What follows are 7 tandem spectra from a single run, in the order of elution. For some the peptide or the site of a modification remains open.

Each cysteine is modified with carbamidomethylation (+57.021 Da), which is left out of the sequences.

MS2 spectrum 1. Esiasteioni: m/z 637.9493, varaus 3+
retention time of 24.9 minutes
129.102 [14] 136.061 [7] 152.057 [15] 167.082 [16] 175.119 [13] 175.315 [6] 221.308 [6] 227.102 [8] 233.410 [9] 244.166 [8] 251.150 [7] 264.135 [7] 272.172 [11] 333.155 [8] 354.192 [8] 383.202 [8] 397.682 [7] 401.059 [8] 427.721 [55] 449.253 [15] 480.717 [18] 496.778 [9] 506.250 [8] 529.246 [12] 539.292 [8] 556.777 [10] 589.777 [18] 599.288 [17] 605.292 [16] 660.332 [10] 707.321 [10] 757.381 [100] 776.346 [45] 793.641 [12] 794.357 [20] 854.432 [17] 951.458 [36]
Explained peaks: 757.381 y7+ | 427.721 y8++ | 776.346 b8-H2O+ | 794.357 b8+ | 480.717 b10-H3PO4++ | 854.432 y8+ | 605.292 prec-H3PO4+++ | 175.119 y1+ | 529.246 b11-H3PO4++ | 660.332 y6+ | 707.321 b7+ | 227.102 int. EP | 506.250 b4+ | 397.682 b8++
Likeliest peptide: RPDHSGGSPS(ph)PPTSEPAR, 0.85; or something unlisted, 0.15
Formula: C75H119N26O31P
Backbone bonds with an ion: 7 of 17
Precursor neutral mass: 1910.826 Da

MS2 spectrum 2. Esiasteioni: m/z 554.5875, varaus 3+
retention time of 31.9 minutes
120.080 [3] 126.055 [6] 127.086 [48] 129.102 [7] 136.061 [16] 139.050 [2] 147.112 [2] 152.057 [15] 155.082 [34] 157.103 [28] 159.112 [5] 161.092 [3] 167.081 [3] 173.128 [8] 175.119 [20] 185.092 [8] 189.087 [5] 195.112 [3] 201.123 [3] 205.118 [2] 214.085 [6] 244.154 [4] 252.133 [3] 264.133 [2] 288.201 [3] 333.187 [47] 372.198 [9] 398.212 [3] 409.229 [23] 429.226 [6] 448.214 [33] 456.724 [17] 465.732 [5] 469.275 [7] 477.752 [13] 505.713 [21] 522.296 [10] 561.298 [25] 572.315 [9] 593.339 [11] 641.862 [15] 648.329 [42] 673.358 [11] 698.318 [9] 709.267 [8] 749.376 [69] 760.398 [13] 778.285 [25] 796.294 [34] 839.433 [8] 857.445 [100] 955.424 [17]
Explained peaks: 749.376 y7+ | 333.187 y3+ | 648.329 y6+ | 796.294 b8-H2O+ | 448.214 y4+ | 561.298 y5+ | 175.119 y1+ | 709.267 b7-H2O+ | 398.212 b4-H3PO4+
Likeliest peptide: S(ph)RTASGSSVTSLDGTR, 0.35; or SRTAS(ph)GSSVTSLDGTR, 0.25; or SRT(ph)ASGSSVTSLDGTR, 0.20; or SRTASGS(ph)SVTSLDGTR, 0.05; or something unlisted, 0.15
These differ only in where the modification sits.
Precursor neutral mass: 1660.741 Da

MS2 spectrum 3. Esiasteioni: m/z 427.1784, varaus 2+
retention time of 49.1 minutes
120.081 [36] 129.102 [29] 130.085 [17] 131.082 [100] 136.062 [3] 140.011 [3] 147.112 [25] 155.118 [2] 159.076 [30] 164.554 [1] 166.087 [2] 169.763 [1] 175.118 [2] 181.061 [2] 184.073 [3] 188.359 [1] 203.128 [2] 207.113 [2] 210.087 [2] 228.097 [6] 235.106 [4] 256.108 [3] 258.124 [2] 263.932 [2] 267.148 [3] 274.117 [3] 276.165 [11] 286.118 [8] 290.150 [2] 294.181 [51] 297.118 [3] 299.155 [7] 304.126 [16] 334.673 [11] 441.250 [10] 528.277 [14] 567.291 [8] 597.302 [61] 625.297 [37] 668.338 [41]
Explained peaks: 131.082 a2+ | 597.302 y5-H3PO4+ | 294.181 y2+ | 668.338 y6-H3PO4+ | 120.081 imm F | 159.076 b2+ | 129.102 y1-H2O+ | 147.112 y1+ | 130.085 y1-NH3+ | 528.277 y4+ | 334.673 y6-H3PO4++ | 441.250 y3+ | 299.155 y5-H3PO4++ | 228.097 b3-H3PO4+ | 235.106 int. SF | 207.113 int. SF-CO
Likeliest peptide: SAS(ph)SFFK, 0.99
Formula: C36H53N8O14P
Backbone bonds with an ion: 5 of 6
Precursor neutral mass: 852.342 Da

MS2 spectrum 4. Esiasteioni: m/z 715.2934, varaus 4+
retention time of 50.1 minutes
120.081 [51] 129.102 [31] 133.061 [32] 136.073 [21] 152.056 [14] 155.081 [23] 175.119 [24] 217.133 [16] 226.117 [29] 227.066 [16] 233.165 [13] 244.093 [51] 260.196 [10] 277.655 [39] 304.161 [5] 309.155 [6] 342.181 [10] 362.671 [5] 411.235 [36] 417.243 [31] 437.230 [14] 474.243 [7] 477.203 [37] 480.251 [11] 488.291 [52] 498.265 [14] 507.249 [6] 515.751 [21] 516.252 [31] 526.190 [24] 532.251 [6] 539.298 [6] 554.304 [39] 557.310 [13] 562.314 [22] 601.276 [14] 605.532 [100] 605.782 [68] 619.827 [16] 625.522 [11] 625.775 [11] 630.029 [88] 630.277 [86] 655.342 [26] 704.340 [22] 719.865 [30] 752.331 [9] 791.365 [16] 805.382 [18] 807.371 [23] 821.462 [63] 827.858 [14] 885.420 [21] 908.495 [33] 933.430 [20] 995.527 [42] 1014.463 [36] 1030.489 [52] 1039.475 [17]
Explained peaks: 821.462 y7+ | 244.093 b2+ | 120.081 imm F | 995.527 y9+ | 554.304 y4+ | 277.655 y4++ | 411.235 y7++ | 908.495 y8+ | 417.243 y3+ | 719.865 y13++ | 655.342 y12++ | 175.119 y1+ | 562.314 y10++ | 227.066 b2-NH3+ | 619.827 y11++ | 437.230 y12+++ | 498.265 y9++ | 480.251 y13+++ | 342.181 int. PPF | 304.161 y2+
Likeliest peptide: DQPPFGDS(ph)DDS(ph)VEADKSSPGIHLER, 0.99
Formula: C113H174N32O51P2
Backbone bonds with an ion: 12 of 24
Precursor neutral mass: 2857.144 Da

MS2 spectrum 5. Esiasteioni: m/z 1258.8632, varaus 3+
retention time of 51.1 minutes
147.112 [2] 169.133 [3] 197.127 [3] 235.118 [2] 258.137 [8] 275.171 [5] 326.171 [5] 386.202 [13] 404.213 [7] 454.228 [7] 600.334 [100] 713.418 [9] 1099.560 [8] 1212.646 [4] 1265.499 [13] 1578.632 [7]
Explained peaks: 600.334 y5+ | 386.202 y3-H2O+ | 1265.499 b11+ | 713.418 y6+ | 1099.560 y9+ | 454.228 int. PVEQ | 1578.632 b14+ | 404.213 y3+ | 275.171 y2+ | 326.171 int. PVE | 1212.646 y10+ | 197.127 int. PV | 169.133 int. PV-CO | 147.112 y1+ | 235.118 int. PH
Likeliest peptide: NGFPHPEPDCNPSEAASEES(ph)NSEIEQEIPVEQK, 0.30; or NGFPHPEPDCNPSEAAS(ph)EESNSEIEQEIPVEQK, 0.25; or NGFPHPEPDCNPSEAASEESNS(ph)EIEQEIPVEQK, 0.25; or NGFPHPEPDCNPS(ph)EAASEESNSEIEQEIPVEQK, 0.05
These differ only in where the modification sits.
Precursor neutral mass: 3773.568 Da

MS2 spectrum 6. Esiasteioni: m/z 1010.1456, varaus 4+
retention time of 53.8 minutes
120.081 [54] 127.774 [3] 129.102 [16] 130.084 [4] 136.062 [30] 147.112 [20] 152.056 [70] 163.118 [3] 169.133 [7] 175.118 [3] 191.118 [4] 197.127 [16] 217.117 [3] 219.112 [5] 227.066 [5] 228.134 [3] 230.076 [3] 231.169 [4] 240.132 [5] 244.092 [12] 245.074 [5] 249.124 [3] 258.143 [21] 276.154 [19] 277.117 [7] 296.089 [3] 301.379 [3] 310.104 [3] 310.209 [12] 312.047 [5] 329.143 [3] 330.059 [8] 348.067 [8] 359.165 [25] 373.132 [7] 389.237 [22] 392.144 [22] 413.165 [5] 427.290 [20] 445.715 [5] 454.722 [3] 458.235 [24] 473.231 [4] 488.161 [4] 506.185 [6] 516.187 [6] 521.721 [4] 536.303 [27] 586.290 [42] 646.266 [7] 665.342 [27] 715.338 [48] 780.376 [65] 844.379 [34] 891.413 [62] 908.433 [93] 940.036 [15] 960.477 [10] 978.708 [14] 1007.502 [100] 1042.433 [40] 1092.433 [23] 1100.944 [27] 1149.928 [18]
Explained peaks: 1007.502 y8+ | 908.433 y7+ | 780.376 y6+ | 891.413 y7-NH3+ | 120.081 imm F | 715.338 b6+ | 586.290 b5+ | 1042.433 b9-H3PO4+ | 844.379 b7+ | 665.342 y5+ | 536.303 y4+ | 359.165 b3+ | 458.235 b4+ | 389.237 y3+ | 392.144 int. FED | 258.143 y2-H2O+ | 147.112 y1+ | 276.154 y2+ | 1149.928 b21-H3PO4++ | 129.102 y1-H2O+ | 244.092 int. NE | 373.132 int. QDE | 277.117 int. FE | 506.185 b8++ | 245.074 int. ED | 445.715 y7-H2O++ | 219.112 int. AF | 227.066 int. ED-H2O | 191.118 int. AF-CO | 130.084 y1-NH3+ | 521.721 b9-H3PO4++ | 488.161 int. EDNE | 228.134 int. VQ | 249.124 int. FE-CO | 454.722 y7++ | 230.076 int. DN
Likeliest peptide: RSDVQEES(ph)EGSDTDDNKDS(ph)AAFEDNEVQDEFLEK, 0.40; or RSDVQEES(ph)EGS(ph)DTDDNKDSAAFEDNEVQDEFLEK, 0.30; or RSDVQEES(ph)EGSDT(ph)DDNKDSAAFEDNEVQDEFLEK, 0.15; or something unlisted, 0.15
These differ only in where the modification sits.
Precursor neutral mass: 4036.553 Da

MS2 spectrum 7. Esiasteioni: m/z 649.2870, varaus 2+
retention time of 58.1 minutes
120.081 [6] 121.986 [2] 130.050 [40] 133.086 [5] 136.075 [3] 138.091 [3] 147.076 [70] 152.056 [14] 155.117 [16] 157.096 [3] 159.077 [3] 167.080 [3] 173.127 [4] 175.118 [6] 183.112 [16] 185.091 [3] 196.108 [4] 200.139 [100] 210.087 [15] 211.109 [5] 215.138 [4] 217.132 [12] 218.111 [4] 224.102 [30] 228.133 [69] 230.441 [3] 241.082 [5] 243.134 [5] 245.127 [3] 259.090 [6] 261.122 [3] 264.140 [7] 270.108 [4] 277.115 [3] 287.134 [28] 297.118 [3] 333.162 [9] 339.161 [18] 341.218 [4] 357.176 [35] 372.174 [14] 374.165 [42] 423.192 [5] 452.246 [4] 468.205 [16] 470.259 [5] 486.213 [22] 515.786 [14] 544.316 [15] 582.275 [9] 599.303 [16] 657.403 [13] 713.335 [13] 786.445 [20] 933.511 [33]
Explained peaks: 200.139 a2+ | 147.076 y1+ | 228.133 b2+ | 374.165 y4-H3PO4+ | 130.050 y1-NH3+ | 357.176 b3+ | 287.134 y3-H3PO4+ | 486.213 b4+ | 339.161 b3-H2O+ | 468.205 b4-H2O+ | 599.303 b5+ | 372.174 int. LEE | 713.335 b6+ | 582.275 b5-NH3+ | 259.090 int. EE | 211.109 b2-NH3+ | 241.082 int. EE-H2O | 470.259 int. ELNI | 243.134 int. LE | 341.218 int. LNI | 218.111 y2+ | 215.138 int. LE-CO
Likeliest peptide: NLEELNISS(ph)AQ, 0.60; or NLEELNIS(ph)SAQ, 0.40
These differ only in where the modification sits.
Precursor neutral mass: 1296.559 Da

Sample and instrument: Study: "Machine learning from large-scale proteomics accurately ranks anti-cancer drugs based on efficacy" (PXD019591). The sample was obtained from Homo sapiens. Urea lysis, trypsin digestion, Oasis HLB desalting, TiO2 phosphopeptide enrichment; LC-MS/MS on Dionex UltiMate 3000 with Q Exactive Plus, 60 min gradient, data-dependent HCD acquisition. The sample: material: cancer cell line. Proteolytic enzyme: trypsin. Measurements were performed with Q Exactive Plus as the instrument.